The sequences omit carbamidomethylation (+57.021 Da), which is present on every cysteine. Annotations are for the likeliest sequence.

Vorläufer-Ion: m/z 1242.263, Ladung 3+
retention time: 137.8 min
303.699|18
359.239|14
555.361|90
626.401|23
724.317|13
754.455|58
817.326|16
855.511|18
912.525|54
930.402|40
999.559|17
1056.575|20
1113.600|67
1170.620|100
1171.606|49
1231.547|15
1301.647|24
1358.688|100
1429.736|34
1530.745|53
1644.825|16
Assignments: y3 +IAR (359.239), y5 +PV (555.361), y6 +A (626.401), y8 +GA (754.455), y9 +T (855.511), y10 +G (912.525), y11 +S (999.559), y12 +G (1056.575), y13 +G (1113.600), y14 +G (1170.620), y15 +M (1301.647), y16 +G (1358.688), y17 +A (1429.736), y18 +T (1530.745), b8 (817.326), b9 +L (930.402), b12 +TEA (1231.547)
Candidate: AAEESEEALTEALTGADM[+15.9949]VFITAGMGGGSGTGAAPVIAR
How sure: 90%
Protein match: Cell division protein FtsZ (ftsZ, A0AAX1K0U4) | Residues: 82-120 | Taxon: Streptococcus mutans | Precursor neutral mass: 3723.767 Da | Stretches of unproven order: A1-A8, T10-A12, L13-I21, G32-A33, P35-V36, I37-R39

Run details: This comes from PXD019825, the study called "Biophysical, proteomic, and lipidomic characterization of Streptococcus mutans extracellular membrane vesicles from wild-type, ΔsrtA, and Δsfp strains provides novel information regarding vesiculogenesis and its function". Origin (species): Streptococcus mutans serotype C. Proteolysis: trypsin. Data were collected on Q Exactive HF.